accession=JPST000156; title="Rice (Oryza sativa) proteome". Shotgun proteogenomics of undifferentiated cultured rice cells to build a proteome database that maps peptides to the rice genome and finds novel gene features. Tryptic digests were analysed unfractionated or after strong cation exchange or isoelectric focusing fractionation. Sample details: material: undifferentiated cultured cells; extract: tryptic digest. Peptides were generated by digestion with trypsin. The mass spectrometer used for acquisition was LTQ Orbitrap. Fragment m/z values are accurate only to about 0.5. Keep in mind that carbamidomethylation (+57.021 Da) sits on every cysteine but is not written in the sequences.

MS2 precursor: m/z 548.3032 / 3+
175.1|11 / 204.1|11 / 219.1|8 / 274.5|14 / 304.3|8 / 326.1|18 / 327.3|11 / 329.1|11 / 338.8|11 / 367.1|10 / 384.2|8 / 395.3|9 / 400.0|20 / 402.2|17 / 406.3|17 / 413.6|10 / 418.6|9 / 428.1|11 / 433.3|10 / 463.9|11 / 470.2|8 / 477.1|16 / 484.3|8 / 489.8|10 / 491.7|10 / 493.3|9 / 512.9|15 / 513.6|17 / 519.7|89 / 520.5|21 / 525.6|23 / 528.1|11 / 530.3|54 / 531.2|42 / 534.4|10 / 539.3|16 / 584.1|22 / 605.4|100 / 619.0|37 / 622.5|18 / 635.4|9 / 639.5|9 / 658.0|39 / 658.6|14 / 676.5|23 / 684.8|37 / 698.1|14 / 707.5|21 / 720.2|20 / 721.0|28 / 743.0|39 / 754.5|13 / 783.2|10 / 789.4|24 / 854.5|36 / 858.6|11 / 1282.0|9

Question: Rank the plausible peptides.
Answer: SAAVAGAIGGVLAGAAMAGK - 0.99

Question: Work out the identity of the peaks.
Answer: y2 at 204.1, y4 at 406.3, y5 at 477.1, y7 at 605.4, y8(2+) at 338.8, y9 at 789.4, y9(2+) at 395.3, y15(2+) at 622.5, y16(2+) at 658.0, y17(2+) at 707.5, y18(2+) at 743.0, b4 at 329.1, b11 at 854.5, b11(2+) at 428.1, b12(2+) at 484.3, b13(2+) at 519.7, b15(2+) at 584.1, b17(2+) at 684.8, y6-H2O at 530.3, b14-H2O(2+) at 539.3